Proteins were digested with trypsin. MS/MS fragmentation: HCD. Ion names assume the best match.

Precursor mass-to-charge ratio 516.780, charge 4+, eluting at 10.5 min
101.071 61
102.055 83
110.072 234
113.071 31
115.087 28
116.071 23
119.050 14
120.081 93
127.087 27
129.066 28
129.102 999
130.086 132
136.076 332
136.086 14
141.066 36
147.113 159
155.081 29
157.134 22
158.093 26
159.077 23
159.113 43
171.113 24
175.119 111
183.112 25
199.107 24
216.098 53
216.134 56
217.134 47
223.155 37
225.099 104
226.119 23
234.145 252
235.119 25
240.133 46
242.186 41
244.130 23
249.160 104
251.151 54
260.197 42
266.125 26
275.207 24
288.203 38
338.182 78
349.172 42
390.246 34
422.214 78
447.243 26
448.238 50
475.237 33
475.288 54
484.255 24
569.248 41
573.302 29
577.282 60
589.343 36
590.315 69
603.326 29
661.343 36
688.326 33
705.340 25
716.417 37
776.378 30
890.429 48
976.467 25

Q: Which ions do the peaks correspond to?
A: 147.113 -> y1 | 234.145 -> y2 | 349.172 -> y3 | 448.238 -> y4 | 577.282 -> y5 | 705.340 -> y6 | 776.378 -> y7 | 242.186 -> b2 | 716.417 -> b6 | 129.102 -> y1-H2O | 130.086 -> y1-NH3 | 216.134 -> y2-H2O | 338.182 -> int. SHL | 475.237 -> int. SHLH | 573.302 -> int. PFKEA | 101.071 -> immonium Q | 102.055 -> immonium E | 110.072 -> immonium H | 120.081 -> immonium F

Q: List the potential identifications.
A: LKSHLHPFKEAAQEVDSK (0.99)

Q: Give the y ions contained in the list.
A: y1, y2, y3, y4, y5, y6 and y7.

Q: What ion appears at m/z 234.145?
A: m/z 234.145: y2, the last 2 residues (SK), charge 1+.

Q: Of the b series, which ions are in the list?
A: b2 and b6.

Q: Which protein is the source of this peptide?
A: Extracellular sulfatase Sulf-1 (SULF1, Q8IWU6), residues 695 to 712.